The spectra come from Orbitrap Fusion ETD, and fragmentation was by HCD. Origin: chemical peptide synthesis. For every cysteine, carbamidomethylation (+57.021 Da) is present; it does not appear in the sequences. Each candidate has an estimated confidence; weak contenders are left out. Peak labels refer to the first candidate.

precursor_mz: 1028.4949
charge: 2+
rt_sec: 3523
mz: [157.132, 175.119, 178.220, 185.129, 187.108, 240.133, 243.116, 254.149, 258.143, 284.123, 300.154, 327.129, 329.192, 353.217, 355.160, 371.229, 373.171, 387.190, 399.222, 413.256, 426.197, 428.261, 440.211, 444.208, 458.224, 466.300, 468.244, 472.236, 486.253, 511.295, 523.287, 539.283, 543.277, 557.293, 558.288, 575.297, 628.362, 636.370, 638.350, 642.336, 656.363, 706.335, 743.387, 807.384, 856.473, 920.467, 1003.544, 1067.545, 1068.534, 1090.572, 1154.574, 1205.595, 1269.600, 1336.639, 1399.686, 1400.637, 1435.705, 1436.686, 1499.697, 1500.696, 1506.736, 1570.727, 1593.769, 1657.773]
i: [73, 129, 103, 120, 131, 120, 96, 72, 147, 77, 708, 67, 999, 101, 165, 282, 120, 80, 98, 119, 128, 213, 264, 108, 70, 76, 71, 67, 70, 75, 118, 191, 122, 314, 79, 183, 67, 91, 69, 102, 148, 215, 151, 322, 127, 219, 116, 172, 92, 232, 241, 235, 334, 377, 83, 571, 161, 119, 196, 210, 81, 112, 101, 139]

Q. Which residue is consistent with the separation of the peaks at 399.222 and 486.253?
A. The difference is 87.031, which corresponds to serine (S), residue mass 87.032.

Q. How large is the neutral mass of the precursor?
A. It is 2054.975 Da, since (m/z − 1.00728) × 2 gives that value.

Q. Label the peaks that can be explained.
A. a2 at 157.132 | y1 at 175.119 | b2 at 185.129 | int(VS) at 187.108 | int(VSA-H2O) at 240.133 | int(VPG) at 254.149 | int(VSA) at 258.143 | b3 at 300.154 | y3 at 329.192 | a4 at 371.229 | int(ADVS) at 373.171 | b4 at 399.222 | y4 at 428.261 | b5-H2O at 468.244 | b5 at 486.253 | y5-CH4SO at 511.295 | b6-H2O at 539.283 | b6 at 557.293 | b6 13C at 558.288 | y5 at 575.297 | a7 at 628.362 | b7-H2O at 638.350 | y6-CH4SO at 642.336 | b7 at 656.363 | y6 at 706.335 | y7-CH4SO at 743.387 | y7 at 807.384 | y8-CH4SO at 856.473 | y8 at 920.467 | y9-CH4SO at 1003.544 | y9 at 1067.545 | y9 13C at 1068.534 | y10-CH4SO at 1090.572 | y10 at 1154.574 | y11-CH4SO at 1205.595 | y11 at 1269.600 | y12-CH4SO at 1336.639 | y12 at 1400.637 | y13-CH4SO at 1435.705 | y13-CH4SO 13C at 1436.686 | y13 at 1499.697 | y13 13C at 1500.696 | y14-CH4SO at 1506.736 | y14 at 1570.727 | y15-CH4SO at 1593.769 | y15 at 1657.773

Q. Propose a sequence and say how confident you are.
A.
* LADVSAVMDSFLTMM(ox)VPGR (highly likely)
* LADVSAVMDSFLTM(ox)MVPGR (less likely)

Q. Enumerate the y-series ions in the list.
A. y1, y3, y4, y5, y6, y7, y8, y9, y10, y11, y12, y13, y14 and y15.

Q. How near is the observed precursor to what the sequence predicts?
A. The m/z calculates to 1028.4992, so the error is -4.2 ppm.